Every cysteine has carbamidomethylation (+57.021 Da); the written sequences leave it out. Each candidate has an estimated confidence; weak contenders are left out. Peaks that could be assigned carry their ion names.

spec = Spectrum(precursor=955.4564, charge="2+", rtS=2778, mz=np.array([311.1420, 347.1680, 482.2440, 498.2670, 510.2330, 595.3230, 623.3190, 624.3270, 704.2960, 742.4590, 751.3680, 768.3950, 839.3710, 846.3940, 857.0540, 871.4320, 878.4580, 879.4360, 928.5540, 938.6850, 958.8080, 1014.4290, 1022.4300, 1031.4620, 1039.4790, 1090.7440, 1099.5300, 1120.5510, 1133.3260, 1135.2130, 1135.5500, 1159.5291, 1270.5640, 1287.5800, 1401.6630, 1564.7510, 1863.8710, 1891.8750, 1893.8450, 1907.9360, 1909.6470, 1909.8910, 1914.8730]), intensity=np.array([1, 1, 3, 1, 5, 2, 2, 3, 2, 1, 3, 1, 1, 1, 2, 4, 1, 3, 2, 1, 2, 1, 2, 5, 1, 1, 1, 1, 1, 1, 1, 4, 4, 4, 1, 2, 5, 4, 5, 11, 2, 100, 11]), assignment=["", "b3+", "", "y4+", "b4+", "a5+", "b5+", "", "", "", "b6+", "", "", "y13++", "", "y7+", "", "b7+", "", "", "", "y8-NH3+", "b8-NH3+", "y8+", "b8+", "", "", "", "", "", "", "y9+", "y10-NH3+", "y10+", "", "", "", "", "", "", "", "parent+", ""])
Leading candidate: FAQYLQQCPFEDHVK
Reliability: strong, 90%
PTMs: only the fixed ones | Elemental formula: C87H124N22O25S | Theoretical neutral mass: 1908.8829 Da | Precursor mass error: +8.0 ppm | Bond coverage: 8 of 14 | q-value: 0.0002 | Protein match: Albumin (ALB, P02768) | Precursor neutral mass: 1908.898 Da | Order not fixed by the main ion series: F1-A2, P9-E11, D12-K15

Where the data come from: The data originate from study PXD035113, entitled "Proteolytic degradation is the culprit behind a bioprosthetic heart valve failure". The sample was prepared from Homo sapiens. Digestion was done with trypsin. Instrument used: maXis.